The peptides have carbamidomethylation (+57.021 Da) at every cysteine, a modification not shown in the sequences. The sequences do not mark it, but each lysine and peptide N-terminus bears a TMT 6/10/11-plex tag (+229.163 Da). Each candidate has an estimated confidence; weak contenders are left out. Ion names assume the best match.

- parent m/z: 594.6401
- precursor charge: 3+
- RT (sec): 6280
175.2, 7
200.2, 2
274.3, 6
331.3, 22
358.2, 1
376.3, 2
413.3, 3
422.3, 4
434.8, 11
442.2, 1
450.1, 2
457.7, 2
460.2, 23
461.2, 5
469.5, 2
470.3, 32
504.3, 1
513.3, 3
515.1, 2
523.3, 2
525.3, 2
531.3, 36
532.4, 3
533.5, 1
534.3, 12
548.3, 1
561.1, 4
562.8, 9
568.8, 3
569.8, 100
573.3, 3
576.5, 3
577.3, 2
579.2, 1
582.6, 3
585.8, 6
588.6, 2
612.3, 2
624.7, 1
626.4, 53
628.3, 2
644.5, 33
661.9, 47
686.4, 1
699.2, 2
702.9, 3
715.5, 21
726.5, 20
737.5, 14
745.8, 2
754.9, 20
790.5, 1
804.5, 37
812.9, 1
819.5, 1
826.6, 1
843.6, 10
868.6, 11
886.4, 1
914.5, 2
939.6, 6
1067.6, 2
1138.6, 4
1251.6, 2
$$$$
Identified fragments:
175.2,y1
274.3,y2
331.3,y3
460.2,y4
531.3,y5
644.5,y6
715.5,y7
843.6,y8
737.5,b5
868.6,b6
434.8,b6²⁺
939.6,b7
470.3,b7²⁺
1067.6,b8
534.3,b8²⁺
1138.6,b9
569.8,b9²⁺
626.4,b10²⁺
661.9,b11²⁺
726.5,b12²⁺
754.9,b13²⁺
804.5,b14²⁺
513.3,y5-H2O
413.3,y8-H2O²⁺
525.3,b8-H2O²⁺
561.1,b9-H2O²⁺
461.2,y4 13C
532.4,y5 13C
Best candidate: GYTGEMAQAIAEGVR - 99%
Modifications: only the fixed ones
Monoisotopic mass: 1780.8981 Da
Mass error: +0.2 ppm
Cleavages seen: 10 of 14
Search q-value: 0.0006
Precursor neutral mass: 1780.898 Da

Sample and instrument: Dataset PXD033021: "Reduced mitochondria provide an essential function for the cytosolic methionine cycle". Organism(s): Paratrimastix pyriformis. Sample details: material: cells; tmt channels: differential centrifugation subcellular fractions (LOPIT). Digested with trypsin. For these measurements the instrument was Orbitrap Fusion and fragmentation was done by CID. Fragment tolerance: 0.5 m/z.